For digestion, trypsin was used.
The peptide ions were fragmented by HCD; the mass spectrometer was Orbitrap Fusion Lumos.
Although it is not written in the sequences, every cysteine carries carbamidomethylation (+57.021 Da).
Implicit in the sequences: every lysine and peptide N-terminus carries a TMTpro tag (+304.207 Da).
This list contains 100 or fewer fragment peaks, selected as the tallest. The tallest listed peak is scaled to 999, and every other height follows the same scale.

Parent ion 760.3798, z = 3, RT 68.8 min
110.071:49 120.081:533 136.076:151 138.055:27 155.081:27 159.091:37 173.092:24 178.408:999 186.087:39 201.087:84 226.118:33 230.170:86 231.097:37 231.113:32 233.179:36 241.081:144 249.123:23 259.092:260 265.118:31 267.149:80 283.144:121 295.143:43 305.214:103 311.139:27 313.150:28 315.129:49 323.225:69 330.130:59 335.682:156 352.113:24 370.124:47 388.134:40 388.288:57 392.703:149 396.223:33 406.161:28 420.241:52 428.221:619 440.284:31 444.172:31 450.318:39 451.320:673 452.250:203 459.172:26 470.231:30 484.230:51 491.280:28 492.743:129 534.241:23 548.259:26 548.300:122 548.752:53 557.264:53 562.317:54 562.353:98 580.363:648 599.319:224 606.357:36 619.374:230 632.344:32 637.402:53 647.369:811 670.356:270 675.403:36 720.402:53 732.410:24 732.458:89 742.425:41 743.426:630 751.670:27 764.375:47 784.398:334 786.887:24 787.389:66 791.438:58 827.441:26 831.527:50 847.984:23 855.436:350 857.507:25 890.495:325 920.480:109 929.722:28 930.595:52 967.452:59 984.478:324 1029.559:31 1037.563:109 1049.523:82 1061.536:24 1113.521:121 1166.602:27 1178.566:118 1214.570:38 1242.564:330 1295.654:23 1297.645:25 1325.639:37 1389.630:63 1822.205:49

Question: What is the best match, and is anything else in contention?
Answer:
#1 M[Oxidation]FANAEEEFFYEK	very strong

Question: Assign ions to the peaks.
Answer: Imm-F at 120.081; Imm-Y at 136.076; internal AE-CO at 173.092; internal AN at 186.087; internal AE at 201.087; internal EE-CO at 231.097; internal EE-H2O at 241.081; internal EE at 259.092; internal FF-CO at 267.149; internal FY-CO at 283.144; internal FF at 295.143; cleaved tag at 305.214; internal FY at 311.139; internal NAE at 315.129; internal AEE at 330.130; internal EEE-H2O at 370.124; internal EEE at 388.134; internal EEF at 406.161; internal NAEE at 444.172; y1 at 451.320; b1 at 452.250; internal AEEE at 459.172; y2-H2O at 562.353; y2 at 580.363; b2 at 599.319; b3-CH4SO at 606.357; b3 at 670.356; b4-CH4SO at 720.402; y3 at 743.426; b4 at 784.398; b5-CH4SO at 791.438; a5 at 827.441; b5 at 855.436; y4 at 890.495; b6-CH4SO at 920.480; b6-NH3 at 967.452; b6 at 984.478; y5 at 1037.563; b7-CH4SO at 1049.523; b7 at 1113.521; y6 at 1166.602; b8-CH4SO at 1178.566; a8 at 1214.570; b8 at 1242.564; y7 at 1295.654; b9-CH4SO at 1325.639; b9 at 1389.630

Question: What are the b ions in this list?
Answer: b1, b2, b3, b4, b5, b6, b7, b8 and b9.